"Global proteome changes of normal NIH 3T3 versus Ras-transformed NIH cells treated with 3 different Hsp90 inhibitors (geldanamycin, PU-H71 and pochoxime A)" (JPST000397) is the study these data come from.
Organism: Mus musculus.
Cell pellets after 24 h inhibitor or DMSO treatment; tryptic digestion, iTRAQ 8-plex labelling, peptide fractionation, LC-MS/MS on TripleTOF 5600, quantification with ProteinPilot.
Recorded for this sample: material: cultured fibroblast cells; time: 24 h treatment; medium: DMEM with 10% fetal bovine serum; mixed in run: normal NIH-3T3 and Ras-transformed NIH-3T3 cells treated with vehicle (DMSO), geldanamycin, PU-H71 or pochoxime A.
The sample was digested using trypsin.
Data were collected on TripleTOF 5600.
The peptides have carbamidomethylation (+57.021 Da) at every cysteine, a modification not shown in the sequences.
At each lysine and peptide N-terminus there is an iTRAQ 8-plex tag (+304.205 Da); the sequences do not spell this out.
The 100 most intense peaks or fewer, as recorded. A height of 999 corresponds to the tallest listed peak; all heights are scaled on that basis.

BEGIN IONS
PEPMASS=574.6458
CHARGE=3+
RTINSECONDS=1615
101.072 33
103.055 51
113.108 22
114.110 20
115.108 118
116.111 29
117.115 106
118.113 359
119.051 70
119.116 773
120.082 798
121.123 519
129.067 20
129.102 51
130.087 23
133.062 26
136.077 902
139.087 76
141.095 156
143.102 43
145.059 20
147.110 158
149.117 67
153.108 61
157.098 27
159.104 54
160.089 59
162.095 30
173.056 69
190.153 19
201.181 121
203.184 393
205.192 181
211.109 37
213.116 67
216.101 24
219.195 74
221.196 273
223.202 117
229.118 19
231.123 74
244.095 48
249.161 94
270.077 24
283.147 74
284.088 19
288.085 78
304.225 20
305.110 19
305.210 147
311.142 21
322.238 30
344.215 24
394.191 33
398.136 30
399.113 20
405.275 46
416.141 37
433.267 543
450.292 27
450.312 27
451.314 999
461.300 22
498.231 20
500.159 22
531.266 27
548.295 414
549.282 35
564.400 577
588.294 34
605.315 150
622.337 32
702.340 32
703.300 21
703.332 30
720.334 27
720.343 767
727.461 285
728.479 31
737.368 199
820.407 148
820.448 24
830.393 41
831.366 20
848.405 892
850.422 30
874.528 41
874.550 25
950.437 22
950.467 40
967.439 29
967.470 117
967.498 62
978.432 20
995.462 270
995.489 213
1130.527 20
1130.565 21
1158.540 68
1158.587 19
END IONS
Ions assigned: y(1) at 451.314, y(2) at 564.400, y(3) at 727.461, y(4) at 874.528, b(1) at 433.267, b(2) at 548.295, b(3) at 605.315, b(4) at 720.343, b(5) at 848.405, b(6) at 995.462, b(7) at 1158.540, b(2)-NH3 at 531.266, b(3)-NH3 at 588.294, b(4)-H2O at 702.340, b(5)-H2O at 830.393, b(5)-NH3 at 831.366, b(6)-NH3 at 978.432, a(1) at 405.275, a(5) at 820.407, a(6) at 967.470, a(7) at 1130.527, int. DG-CO at 145.059, int. DG at 173.056, int. DGDQ at 416.141, imm(Y) at 136.077, cleaved tag at 305.210, reporter at 113.108, reporter at 114.110, reporter at 115.108, reporter at 116.111, reporter at 117.115, reporter at 118.113, reporter at 119.116, reporter at 121.123
Best candidate: QDGDQFYIK
Estimated confidence: 99%
Formula: C64[13C]14H120N18[15N]2O23
Theoretical neutral mass: 1720.9246 Da
Precursor error: -5.2 ppm
Explained intensity: 65%
Bond coverage: 8 of 8
From protein: Cellular retinoic acid-binding protein 1 (Crabp1, P62965)
Protein positions: 46-54
Measured neutral mass: 1720.916 Da
Stretches of unproven order: none